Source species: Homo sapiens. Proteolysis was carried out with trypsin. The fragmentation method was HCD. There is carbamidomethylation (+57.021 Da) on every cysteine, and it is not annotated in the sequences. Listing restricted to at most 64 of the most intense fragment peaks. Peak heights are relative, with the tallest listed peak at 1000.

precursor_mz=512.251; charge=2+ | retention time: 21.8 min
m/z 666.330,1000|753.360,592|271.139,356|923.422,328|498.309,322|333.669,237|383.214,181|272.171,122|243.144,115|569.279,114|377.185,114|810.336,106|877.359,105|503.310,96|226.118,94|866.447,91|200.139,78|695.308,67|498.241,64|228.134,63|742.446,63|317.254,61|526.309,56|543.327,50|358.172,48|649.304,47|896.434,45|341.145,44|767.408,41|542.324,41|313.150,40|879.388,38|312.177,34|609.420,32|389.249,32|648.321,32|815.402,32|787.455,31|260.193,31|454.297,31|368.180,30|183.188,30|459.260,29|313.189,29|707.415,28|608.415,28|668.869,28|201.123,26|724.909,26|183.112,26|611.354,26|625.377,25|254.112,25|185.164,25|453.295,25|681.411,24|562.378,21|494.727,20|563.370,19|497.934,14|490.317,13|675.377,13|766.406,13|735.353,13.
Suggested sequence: [Carbamyl]-NISPADAHR, probability 99%
Modified residues: carbamylation on the N-terminus | Calculated monoisotopic mass: 1022.4894 Da | Matched intensity: 57% | Neutral mass: 1022.487 Da
Fragment ions: 312.177 -> y2, 383.214 -> y3, 498.241 -> y4, 569.279 -> y5, 666.330 -> y6, 333.669 -> y6^2, 753.360 -> y7, 377.185 -> y7^2, 866.447 -> y8, 271.139 -> b2, 358.172 -> b3, 648.321 -> y6-H2O, 649.304 -> y6-NH3, 735.353 -> y7-H2O, 368.180 -> y7-H2O^2, 254.112 -> b2-NH3, 341.145 -> b3-NH3, 243.144 -> a2, 183.112 -> int. IS-H2O, 201.123 -> int. IS